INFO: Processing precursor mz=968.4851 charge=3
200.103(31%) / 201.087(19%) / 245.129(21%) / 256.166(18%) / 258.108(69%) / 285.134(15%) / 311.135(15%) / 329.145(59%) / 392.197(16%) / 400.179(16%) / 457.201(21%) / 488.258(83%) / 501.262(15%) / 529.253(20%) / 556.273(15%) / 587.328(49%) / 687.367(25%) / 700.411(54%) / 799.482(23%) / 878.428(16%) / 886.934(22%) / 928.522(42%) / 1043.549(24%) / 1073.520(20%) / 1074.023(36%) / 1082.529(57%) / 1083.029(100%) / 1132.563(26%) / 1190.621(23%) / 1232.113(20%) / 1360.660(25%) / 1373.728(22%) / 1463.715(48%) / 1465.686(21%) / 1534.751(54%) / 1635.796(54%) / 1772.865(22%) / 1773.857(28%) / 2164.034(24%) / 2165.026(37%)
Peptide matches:
1. AIAGEAQVPFFHTAGSEFDEVLVGQGAR, 90%
PTMs: none | Formula: C130H195N35O41 | Precursor error: +2.9 ppm | Explained intensity: 84% | Cleavages seen: 13 of 27 | Protein: ATP-dependent zinc metalloprotease YME1 homolog (ymel-1, P54813) | Residues: 300-327 | Species: Caenorhabditis elegans
Annotated peaks:
200.103(31%) <internal AQ> / 201.087(19%) <internal EA> / 245.129(21%) <internal PF> / 256.166(18%) <b3> / 258.108(69%) <internal AGE> / 285.134(15%) <internal FH> / 311.135(15%) <internal EAQ-H2O> / 329.145(59%) <internal EAQ> / 392.197(16%) <internal PFF> / 400.179(16%) <?> / 457.201(21%) <?> / 488.258(83%) <y5> / 501.262(15%) <?> / 529.253(20%) <internal PFFH> / 556.273(15%) <?> / 587.328(49%) <y6> / 687.367(25%) <?> / 700.411(54%) <y7> / 799.482(23%) <y8> / 878.428(16%) <y17-NH3++> / 886.934(22%) <y17++> / 928.522(42%) <y9> / 1043.549(24%) <y10> / 1073.520(20%) <y20-H2O++> / 1074.023(36%) <y20-NH3++> / 1082.529(57%) <y20++> / 1083.029(100%) <y20++ iso1> / 1132.563(26%) <?> / 1190.621(23%) <y11> / 1232.113(20%) <?> / 1360.660(25%) <?> / 1373.728(22%) <?> / 1463.715(48%) <y14> / 1465.686(21%) <?> / 1534.751(54%) <y15> / 1635.796(54%) <y16> / 1772.865(22%) <y17> / 1773.857(28%) <y17 iso1> / 2164.034(24%) <y20> / 2165.026(37%) <y20 iso1>

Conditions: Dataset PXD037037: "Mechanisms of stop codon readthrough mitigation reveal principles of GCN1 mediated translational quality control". Organisms in this study: Caenorhabditis elegans and Homo sapiens. Proteolytic enzyme: trypsin. Fragmentation: HCD; instrument: Q Exactive HF.